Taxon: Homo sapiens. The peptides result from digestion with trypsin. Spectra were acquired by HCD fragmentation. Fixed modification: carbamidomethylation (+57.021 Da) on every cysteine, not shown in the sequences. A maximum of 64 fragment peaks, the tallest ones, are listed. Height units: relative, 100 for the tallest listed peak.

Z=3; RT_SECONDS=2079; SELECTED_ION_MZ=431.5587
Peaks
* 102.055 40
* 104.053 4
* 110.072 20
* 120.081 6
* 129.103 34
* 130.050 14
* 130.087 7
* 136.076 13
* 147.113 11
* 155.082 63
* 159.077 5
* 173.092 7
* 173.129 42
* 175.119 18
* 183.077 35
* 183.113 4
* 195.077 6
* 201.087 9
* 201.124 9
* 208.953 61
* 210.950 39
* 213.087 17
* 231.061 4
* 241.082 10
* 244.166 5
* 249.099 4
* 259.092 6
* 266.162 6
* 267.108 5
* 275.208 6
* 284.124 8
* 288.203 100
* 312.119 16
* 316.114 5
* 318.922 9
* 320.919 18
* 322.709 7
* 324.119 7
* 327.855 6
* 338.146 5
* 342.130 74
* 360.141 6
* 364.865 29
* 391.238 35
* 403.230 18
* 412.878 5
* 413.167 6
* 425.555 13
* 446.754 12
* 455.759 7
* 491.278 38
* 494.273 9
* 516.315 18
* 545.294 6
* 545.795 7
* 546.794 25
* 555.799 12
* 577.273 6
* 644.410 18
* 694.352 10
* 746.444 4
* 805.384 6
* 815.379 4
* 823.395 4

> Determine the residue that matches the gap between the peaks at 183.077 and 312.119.
Between the peaks lies a gap of 129.042, matching glutamate (E), for which the residue mass is 129.043.

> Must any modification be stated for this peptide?
Yes. Modification list: cyclisation to pyroglutamate on the N-terminus.

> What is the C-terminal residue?
Arginine (R)

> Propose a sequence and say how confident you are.
[Gln->pyro-Glu]-QAEAEHKIDLR (99%)

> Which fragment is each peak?
Imm-E 102.055 | Imm-H 110.072 | a2 155.082 | internal-AE-CO 173.092 | y1 175.119 | b2 183.077 | internal-AE 201.087 | internal-EH-H2O 249.099 | internal-HK 266.162 | internal-EH 267.108 | a3 284.124 | y2 288.203 | b3 312.119 | y5++ 322.709 | y8+++ 327.855 | internal-AEH 338.146 | y6++ 391.238 | y3 403.230 | precursor-H2O+++ 425.555 | y7-H2O++ 446.754 | y7++ 455.759 | y8++ 491.278 | internal-HKID 494.273 | y4 516.315 | y9-H2O++ 546.794 | y9++ 555.799 | y5 644.410